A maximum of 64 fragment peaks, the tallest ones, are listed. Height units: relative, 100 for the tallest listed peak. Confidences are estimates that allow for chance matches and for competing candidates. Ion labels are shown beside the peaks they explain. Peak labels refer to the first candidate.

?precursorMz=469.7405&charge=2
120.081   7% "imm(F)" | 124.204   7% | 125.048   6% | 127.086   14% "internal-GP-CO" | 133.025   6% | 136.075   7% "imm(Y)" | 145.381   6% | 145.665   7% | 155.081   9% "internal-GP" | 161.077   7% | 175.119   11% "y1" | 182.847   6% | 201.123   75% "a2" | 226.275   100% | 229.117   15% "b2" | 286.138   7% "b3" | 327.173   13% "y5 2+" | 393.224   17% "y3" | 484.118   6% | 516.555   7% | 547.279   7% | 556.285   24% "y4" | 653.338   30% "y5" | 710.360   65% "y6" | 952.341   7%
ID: DLGPYFAR, 99%
PTMs: none; Elemental formula: C44H63N11O12; Error: +0.7 ppm; Share of listed intensity explained: 63%; Bond coverage: 5 of 7; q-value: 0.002; Taxon: Chlamydomonas reinhardtii; Order not shown by the fragments: D1-L2, F6-A7

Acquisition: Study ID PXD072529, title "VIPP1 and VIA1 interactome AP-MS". Species listed for the study: Synechocystis sp. PCC 6803 and Chlamydomonas reinhardtii. Experimental condition: extract: co-immunoprecipitation eluate, in-gel trypsin digest. The proteins were cleaved with trypsin. The spectra were recorded with HCD fragmentation.